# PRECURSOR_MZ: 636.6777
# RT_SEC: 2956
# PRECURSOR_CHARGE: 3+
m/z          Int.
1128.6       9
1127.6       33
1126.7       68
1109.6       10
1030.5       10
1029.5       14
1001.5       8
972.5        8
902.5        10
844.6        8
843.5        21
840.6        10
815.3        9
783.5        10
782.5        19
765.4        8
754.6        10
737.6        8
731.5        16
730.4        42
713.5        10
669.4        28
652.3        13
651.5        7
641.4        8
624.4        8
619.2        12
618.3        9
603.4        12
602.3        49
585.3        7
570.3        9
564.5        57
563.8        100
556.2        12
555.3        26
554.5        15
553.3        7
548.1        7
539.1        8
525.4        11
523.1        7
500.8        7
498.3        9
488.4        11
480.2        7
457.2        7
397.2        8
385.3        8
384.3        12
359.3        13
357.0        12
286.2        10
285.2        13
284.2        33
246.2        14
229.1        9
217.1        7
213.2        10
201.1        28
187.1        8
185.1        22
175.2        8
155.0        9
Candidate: VIGDINGLPGELQNEIAR - 99%
Modifications: none; Calculated monoisotopic mass: 1907.0112 Da; Intensity explained: 57%; Bonds covered: 13 of 17; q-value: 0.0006; From protein: Isoprenyl transferase (Ccel_0447, B8I6D7); Location: 112-129; Precursor neutral mass: 1907.011 Da; Order taken from the database: V1-I2, G3-I5, N6-G7
Assigned peaks: y1 (175.2) | y2 (246.2) | y3 (359.3) | y4 (488.4) | y5 (602.3) | y6 (730.4) | y7 (843.5) | y8 (972.5) | y9 (1029.5) | y10 (1126.7) | y10^2 (563.8) | b2 (213.2) | b5 (498.3) | b7 (669.4) | b8 (782.5) | y5-NH3 (585.3) | y10-NH3 (1109.6) | b7-H2O (651.5) | b7-NH3 (652.3) | b8-NH3 (765.4) | a2 (185.1) | a7 (641.4) | y5+i (603.4) | y6+i (731.5) | b8+i (783.5) | y7+i (844.6) | y9+i (1030.5) | y10+i (1127.6)

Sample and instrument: Conditions of this sample: organism: Ruminiclostridium cellulolyticum + Desulfovibrio vulgaris + Methanospirillum hungatei + Methanosaeta concilii; strain: H10 + Hildenborough + JF-1 + GP6; material: cells (quad-culture cell pellet); medium: modified VM medium with 10 g/L cellulose. The digestion used trypsin. Instrument: LTQ Orbitrap Elite (fragmentation by HCD). Low-resolution MS/MS; allow 0.5 m/z on fragment masses.